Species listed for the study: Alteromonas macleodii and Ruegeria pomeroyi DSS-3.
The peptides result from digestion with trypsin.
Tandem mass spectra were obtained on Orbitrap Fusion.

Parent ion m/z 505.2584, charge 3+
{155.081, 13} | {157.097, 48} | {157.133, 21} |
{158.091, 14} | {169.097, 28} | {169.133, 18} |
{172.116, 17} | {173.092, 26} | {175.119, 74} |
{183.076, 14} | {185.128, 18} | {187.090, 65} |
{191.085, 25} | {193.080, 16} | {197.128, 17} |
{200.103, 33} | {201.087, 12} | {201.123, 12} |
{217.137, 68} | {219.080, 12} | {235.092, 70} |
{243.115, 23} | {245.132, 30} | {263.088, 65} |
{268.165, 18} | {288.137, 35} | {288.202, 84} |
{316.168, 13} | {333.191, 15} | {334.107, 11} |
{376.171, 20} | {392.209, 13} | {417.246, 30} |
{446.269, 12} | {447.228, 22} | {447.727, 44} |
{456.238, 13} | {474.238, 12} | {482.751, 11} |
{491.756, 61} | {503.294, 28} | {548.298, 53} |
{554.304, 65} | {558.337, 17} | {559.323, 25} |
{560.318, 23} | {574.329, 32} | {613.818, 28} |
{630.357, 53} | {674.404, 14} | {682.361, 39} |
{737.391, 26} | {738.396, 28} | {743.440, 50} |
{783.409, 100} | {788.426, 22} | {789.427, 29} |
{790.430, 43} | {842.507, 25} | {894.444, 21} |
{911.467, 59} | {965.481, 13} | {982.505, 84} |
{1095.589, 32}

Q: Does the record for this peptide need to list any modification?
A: No, nothing to report.

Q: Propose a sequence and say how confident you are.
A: GVMMLAQTQHEIR 99%

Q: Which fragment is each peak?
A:
* 157.097 = b2
* 157.133 = int(LA-CO)
* 158.091 = y1-NH3
* 175.119 = y1
* 185.128 = int(LA)
* 200.103 = int(AQ)
* 217.137 = int(ML-CO)
* 235.092 = int(MM-CO)
* 245.132 = int(ML)
* 263.088 = int(MM)
* 288.137 = b3
* 288.202 = y2
* 316.168 = int(MLA)
* 376.171 = int(MML)
* 392.209 = y6^2
* 417.246 = y3
* 447.228 = y7-H2O^2
* 447.727 = y7-NH3^2
* 456.238 = y7^2
* 482.751 = y8-H2O^2
* 491.756 = y8^2
* 548.298 = y9^2
* 554.304 = y4
* 613.818 = y10^2
* 682.361 = y5
* 783.409 = y6
* 894.444 = y7-NH3
* 911.467 = y7
* 965.481 = y8-NH3
* 982.505 = y8
* 1095.589 = y9
Further peaks fit a co-eluting peptide: SMDLNLTGR, 2+, precursor 503.75. Ions: b2 219.080, b3 334.107, y4 446.269, y5 560.318, y7 788.426